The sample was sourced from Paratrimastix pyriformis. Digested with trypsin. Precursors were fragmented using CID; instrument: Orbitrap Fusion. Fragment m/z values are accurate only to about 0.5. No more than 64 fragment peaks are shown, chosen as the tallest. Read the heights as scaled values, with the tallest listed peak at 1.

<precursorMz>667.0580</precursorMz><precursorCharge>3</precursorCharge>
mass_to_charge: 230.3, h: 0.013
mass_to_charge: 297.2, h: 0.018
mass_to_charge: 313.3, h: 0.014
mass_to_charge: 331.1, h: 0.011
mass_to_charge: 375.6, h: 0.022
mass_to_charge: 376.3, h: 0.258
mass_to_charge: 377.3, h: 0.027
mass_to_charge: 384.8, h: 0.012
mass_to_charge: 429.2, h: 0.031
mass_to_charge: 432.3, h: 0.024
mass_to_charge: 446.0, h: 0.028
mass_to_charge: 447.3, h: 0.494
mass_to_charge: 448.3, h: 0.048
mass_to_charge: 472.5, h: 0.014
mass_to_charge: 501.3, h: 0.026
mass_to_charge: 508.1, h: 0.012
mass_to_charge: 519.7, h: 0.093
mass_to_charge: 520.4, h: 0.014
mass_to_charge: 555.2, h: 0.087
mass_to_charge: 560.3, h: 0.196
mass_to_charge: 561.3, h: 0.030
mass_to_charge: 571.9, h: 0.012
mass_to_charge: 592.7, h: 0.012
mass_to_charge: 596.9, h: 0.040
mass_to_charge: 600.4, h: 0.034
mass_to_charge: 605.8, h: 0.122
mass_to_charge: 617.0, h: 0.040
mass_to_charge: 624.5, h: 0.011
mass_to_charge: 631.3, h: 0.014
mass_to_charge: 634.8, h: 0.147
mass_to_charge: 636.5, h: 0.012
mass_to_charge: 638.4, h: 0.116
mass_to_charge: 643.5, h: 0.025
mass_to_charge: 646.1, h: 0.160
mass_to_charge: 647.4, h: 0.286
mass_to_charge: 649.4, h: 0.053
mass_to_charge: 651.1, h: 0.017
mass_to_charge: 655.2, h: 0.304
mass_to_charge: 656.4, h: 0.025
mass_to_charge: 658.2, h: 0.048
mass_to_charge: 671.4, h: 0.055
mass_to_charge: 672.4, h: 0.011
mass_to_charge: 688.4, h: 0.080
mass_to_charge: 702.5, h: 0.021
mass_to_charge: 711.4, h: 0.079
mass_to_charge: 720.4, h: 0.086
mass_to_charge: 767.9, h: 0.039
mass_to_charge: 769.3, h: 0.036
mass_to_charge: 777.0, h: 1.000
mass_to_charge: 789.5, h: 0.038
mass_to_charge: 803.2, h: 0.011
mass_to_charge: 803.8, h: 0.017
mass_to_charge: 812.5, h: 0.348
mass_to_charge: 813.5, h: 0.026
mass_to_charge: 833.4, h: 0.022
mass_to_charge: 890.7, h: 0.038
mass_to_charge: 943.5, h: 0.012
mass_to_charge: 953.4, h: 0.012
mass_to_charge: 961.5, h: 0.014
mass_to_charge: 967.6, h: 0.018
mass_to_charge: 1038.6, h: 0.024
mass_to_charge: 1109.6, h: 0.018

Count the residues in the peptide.
A total of 16 residues.

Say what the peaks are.
376.3 [y1], 377.3 [y1 13C], 429.2 [y2-H2O], 432.3 [b2], 446.0 [y6++], 447.3 [y2], 448.3 [y2 13C], 501.3 [a3], 519.7 [b9++], 555.2 [b10++], 560.3 [y3], 561.3 [y3 13C], 596.9 [b11-H2O++], 600.4 [b4], 605.8 [b11++], 647.4 [b12-H2O++], 671.4 [b5], 672.4 [b5 13C], 688.4 [y4], 711.4 [b13-H2O++], 720.4 [b13++], 767.9 [b14-H2O++], 777.0 [b14++], 789.5 [y5], 812.5 [b15++], 890.7 [y6], 967.6 [b8], 1038.6 [b9]

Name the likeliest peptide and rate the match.
1) (+229.16)-TTPAAPAQAATTQLAK(+229.16) 0.99